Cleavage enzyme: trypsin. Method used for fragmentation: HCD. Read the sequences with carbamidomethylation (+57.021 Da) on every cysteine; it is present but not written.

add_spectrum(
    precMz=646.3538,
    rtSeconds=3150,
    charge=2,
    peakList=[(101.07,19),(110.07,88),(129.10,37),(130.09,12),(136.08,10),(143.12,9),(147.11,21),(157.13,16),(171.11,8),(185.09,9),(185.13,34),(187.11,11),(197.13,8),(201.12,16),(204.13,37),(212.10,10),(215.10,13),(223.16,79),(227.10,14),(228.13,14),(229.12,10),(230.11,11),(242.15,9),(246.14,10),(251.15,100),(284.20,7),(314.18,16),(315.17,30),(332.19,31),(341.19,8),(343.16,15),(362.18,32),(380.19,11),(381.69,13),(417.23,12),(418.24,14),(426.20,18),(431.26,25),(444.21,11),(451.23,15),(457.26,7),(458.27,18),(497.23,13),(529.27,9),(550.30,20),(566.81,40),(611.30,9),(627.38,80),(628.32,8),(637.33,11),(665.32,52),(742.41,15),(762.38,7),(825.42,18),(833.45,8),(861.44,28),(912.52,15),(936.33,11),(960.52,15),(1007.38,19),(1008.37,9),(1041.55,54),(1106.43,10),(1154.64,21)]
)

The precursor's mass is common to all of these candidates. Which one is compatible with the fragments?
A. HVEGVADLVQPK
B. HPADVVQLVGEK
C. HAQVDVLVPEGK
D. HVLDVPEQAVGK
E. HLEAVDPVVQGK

Chosen: E (HLEAVDPVVQGK). Matched ions (b and y): 2 for A, 2 for B, 3 for C, 3 for D and 18 for E.

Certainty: 0.99
Peak assignments: {"Q immonium": 101.07, "H immonium": 110.07, "y(1)-H2O": 129.10, "y(1)-NH3": 130.09, "int. AV-CO": 143.12, "y(1)": 147.11, "int. AV": 171.11, "y(2)-NH3": 187.11, "int. PV": 197.13, "y(2)": 204.13, "int. VD": 215.10, "a(2)": 223.16, "int. VQ": 228.13, "b(2)": 251.15, "y(3)-H2O": 314.18, "y(3)-NH3": 315.17, "y(3)": 332.19, "b(3)-H2O": 362.18, "b(3)": 380.19, "b(7)++": 381.69, "y(4)": 431.26, "b(4)": 451.23, "b(5)": 550.30, "y(6)": 627.38, "a(6)": 637.33, "b(6)": 665.32, "y(7)": 742.41, "b(7)": 762.38, "a(8)": 833.45, "b(8)": 861.44, "y(9)": 912.52, "b(9)": 960.52, "y(10)": 1041.55, "y(11)": 1154.64}